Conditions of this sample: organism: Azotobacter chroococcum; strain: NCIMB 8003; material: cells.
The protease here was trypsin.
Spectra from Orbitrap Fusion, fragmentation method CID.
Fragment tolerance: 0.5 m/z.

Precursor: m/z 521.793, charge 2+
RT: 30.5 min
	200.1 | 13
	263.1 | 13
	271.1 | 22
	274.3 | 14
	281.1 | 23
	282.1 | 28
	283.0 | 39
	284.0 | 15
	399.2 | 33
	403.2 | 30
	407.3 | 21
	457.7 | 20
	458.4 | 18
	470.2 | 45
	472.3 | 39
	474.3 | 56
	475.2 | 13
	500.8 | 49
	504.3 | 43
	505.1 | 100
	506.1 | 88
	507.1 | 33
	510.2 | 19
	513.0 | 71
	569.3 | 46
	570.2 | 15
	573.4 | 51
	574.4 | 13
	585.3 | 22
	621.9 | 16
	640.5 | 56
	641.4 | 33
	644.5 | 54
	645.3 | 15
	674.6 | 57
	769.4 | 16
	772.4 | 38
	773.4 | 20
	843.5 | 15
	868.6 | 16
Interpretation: GAAAGAAVAEVR
Match probability: 99%
Modifications: none
Cleavages seen: 8 of 11
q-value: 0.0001
Neutral mass: 1041.571 Da
Peak annotations:
y2 274.3
y3 403.2
y4 474.3
y5 573.4
y6 644.5
y8 772.4
y9 843.5
y10++ 457.7
b3 200.1
b4 271.1
b6 399.2
b7 470.2
b8 569.3
b10 769.4
precursor-H2O++ 513.0
y4 isotope 475.2
b8 isotope 570.2
y5 isotope 574.4
y6 isotope 645.3
y8 isotope 773.4